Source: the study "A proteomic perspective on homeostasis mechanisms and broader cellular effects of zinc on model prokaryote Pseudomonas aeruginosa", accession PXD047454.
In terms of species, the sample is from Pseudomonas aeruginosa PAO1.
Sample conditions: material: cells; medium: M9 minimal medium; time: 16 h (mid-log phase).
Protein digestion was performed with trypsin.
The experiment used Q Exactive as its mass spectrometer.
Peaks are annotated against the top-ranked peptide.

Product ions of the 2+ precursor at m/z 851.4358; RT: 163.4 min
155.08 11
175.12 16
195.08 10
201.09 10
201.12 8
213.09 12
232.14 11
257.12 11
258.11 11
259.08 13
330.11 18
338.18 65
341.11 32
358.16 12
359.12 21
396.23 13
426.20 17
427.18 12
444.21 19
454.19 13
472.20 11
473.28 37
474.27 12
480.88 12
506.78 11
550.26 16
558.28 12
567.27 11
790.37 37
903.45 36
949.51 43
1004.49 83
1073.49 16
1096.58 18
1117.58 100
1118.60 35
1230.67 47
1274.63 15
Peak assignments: y1 +R = 175.12, y5 = 473.28, y8 +SDD = 790.37, y9 +L = 903.45, y10 +T = 1004.49, y11 +L = 1117.58, y12 +L = 1230.67, b4 = 359.12, b5 +I = 472.20, b4-H2O = 341.11, b5-H2O = 454.19, b6-H2O = 567.27, a5 = 444.21, int. LS = 201.12
Potential peptides:
* EGGDILLTLSDDGAGIR, 99%
PTMs: none; Calculated monoisotopic mass: 1700.8581 Da; Error: -0.6 ppm; Matched intensity: 53%; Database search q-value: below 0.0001; Source protein: Chemotaxis protein CheA (chpA, Q9I696); Residues: 2076-2092; Protein's organism: Pseudomonas aeruginosa; Measured neutral mass: 1700.857 Da; Order not shown by the fragments: E1-D4, S10-D12, G13-I16